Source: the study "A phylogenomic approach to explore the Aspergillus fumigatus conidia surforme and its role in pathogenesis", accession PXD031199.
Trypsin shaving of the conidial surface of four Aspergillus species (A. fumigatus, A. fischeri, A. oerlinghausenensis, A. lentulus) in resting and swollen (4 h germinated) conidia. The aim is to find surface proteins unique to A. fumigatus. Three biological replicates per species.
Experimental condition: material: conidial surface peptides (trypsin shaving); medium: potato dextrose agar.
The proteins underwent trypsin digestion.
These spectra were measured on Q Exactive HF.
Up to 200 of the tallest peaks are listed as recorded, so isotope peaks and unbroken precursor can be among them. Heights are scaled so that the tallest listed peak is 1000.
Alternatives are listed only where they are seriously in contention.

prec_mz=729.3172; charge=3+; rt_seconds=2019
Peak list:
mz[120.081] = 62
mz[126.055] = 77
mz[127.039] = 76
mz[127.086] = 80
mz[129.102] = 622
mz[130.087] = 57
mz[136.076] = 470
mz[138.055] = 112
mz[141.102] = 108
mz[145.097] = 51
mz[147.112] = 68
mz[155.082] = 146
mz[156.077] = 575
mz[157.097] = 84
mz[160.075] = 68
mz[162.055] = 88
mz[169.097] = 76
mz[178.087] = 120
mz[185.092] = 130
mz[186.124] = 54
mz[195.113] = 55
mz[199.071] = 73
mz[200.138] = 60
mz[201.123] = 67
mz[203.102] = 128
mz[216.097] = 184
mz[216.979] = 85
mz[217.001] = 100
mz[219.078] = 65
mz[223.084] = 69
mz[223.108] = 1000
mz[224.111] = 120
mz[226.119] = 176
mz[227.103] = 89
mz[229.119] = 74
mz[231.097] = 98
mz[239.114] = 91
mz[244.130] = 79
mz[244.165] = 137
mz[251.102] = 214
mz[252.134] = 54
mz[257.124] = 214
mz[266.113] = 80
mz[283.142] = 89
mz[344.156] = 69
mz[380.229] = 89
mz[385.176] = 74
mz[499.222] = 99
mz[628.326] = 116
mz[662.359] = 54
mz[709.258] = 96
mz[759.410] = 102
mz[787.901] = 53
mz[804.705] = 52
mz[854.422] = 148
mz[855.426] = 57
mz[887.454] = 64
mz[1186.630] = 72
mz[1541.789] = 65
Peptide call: SYSQQAYDSVRGETDNQTH (90%)
Modifications: none
Molecular formula: C89H132N28O37
Mass error: -0.5 ppm
Explained intensity: 37%
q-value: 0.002
Order taken from the database: S1-Y2, S3-D15, N16-Q17
What each peak is: {"223.108": "a2", "156.077": "y1", "136.076": "Imm-Y", "251.102": "b2", "257.124": "y2", "224.111": "a2 isotope", "499.222": "y4", "239.114": "y2-H2O", "344.156": "SQQ internal"}